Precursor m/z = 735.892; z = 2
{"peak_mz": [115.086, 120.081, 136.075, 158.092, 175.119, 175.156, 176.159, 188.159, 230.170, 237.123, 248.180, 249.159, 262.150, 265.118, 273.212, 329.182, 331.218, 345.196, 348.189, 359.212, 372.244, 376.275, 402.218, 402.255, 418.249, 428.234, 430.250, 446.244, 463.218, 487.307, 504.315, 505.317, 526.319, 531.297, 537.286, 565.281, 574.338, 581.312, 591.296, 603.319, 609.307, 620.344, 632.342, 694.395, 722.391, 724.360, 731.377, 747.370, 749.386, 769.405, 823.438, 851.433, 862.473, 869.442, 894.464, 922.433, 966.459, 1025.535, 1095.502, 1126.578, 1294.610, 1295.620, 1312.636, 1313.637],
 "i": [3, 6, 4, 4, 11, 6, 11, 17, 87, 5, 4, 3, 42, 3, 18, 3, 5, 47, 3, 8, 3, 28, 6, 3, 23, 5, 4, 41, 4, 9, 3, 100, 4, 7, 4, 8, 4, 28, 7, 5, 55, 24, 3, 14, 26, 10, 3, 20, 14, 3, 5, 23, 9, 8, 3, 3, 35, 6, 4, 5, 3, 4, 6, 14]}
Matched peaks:
mz,ion
376.275,y1
505.317,y2
620.344,y3
749.386,y4
862.473,y5
1025.535,y6
1126.578,y7
345.196,b1
446.244,b2
609.307,b3
722.391,b4
851.433,b5
966.459,b6
1095.502,b7
487.307,y2-H2O
603.319,y3-NH3
731.377,y4-H2O
428.234,b2-H2O
591.296,b3-H2O
418.249,a2
581.312,a3
694.395,a4
823.438,a5
237.123,int TY-CO
265.118,int TY
136.075,imm(Y)
230.170,tag ion
Match: (tmt)-DTYIEN(deam)EK(tmt) (confidence 99%)
Monoisotopic mass: 1469.7655 Da; Bonds covered: 7 of 7; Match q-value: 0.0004; Protein match: Dolichyl-diphosphooligosaccharide--protein glycosyltransferase subunit 1 (RPN1, P04843); Precursor neutral mass: 1469.769 Da; Residues whose order the peaks leave open: none

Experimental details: Source organism: Homo sapiens. Recorded for this sample: strain: KKU-213; material: biliary tract cancer cells; extract: whole proteome. Digestion was done with trypsin. Tandem mass spectra were obtained on Q Exactive.